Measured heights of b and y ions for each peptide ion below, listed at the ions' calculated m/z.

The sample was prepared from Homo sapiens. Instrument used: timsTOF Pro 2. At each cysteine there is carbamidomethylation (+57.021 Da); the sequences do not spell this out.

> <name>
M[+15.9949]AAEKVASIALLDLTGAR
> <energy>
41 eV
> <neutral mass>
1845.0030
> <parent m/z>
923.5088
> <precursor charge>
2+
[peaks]
pk 303.1775 42 <y3> / pk 646.3229 100 <b6> / pk 745.4203 51 <y7> / pk 804.3920 57 <b8> / pk 858.5043 64 <y8> / pk 917.4761 31 <b9> / pk 929.5414 47 <y9> / pk 1101.5973 8 <b11>

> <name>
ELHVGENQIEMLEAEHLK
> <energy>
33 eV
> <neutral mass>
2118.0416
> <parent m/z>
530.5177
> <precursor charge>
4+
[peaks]
pk 380.1928 46 <b3> / pk 390.1878 100 <b7(2+)> / pk 526.2984 85 <y4> / pk 536.2827 51 <b5> / pk 597.3355 21 <y5> / pk 665.3253 28 <b6> / pk 726.3781 10 <y6> / pk 779.3682 44 <b7> / pk 797.3825 67 <b14(2+)> / pk 839.4622 39 <y7>
pk 907.4268 66 <b8> / pk 970.5026 25 <y8>

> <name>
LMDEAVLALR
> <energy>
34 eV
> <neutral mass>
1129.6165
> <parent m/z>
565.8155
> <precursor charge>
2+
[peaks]
pk 288.2030 23 <y2> / pk 359.2401 35 <y3> / pk 360.1588 37 <b3> / pk 472.3242 38 <y4> / pk 489.2014 36 <b4> / pk 571.3926 40 <y5> / pk 642.4297 45 <y6> / pk 659.3069 26 <b6> / pk 771.4723 29 <y7> / pk 886.4993 100 <y8>
pk 1017.5397 45 <y9>